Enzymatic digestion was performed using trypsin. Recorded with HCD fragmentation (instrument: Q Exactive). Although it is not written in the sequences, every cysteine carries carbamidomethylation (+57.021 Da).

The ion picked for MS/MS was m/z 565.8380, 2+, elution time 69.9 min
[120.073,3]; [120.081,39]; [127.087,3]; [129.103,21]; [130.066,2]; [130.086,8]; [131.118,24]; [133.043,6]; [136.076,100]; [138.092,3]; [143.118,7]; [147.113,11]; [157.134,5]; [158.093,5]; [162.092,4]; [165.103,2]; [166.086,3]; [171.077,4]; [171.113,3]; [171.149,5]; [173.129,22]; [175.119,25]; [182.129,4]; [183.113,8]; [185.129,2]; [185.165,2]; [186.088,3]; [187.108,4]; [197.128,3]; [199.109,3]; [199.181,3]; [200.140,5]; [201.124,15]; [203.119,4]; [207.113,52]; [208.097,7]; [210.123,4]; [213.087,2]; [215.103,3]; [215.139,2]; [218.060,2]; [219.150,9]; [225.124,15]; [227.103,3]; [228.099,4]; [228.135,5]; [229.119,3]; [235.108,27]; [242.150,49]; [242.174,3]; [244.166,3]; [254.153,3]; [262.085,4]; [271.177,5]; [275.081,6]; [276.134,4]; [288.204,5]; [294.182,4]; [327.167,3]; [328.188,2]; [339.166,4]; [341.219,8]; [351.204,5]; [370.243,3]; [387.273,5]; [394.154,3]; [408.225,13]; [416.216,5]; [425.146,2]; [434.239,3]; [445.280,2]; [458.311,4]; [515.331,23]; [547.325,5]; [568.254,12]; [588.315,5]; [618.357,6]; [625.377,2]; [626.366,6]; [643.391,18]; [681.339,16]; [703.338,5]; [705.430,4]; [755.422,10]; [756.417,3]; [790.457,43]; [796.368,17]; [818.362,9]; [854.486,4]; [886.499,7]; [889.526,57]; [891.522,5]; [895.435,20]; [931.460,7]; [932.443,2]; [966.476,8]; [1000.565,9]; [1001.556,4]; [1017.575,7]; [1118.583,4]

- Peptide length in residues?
  Length: 10 residues.

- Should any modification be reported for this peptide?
  No modifications to list.

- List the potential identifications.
  1. IQVFQGAVLR - high, 99%

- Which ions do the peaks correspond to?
  120.081  imm(F)
158.093  y(1)-NH3+
175.119  y(1)+
225.124  b(2)-NH3+
228.135  int GAV
242.150  b(2)+
271.177  y(2)-NH3+
288.204  y(2)+
341.219  b(3)+
370.243  y(3)-NH3+
387.273  y(3)+
458.311  y(4)+
515.331  y(5)+
626.366  y(6)-NH3+
643.391  y(6)+
790.457  y(7)+
889.526  y(8)+
1000.565  y(9)-NH3+
1017.575  y(9)+

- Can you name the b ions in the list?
  b2 and b3.

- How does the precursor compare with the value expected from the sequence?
  Expected m/z 565.8377; deviation +0.6 ppm.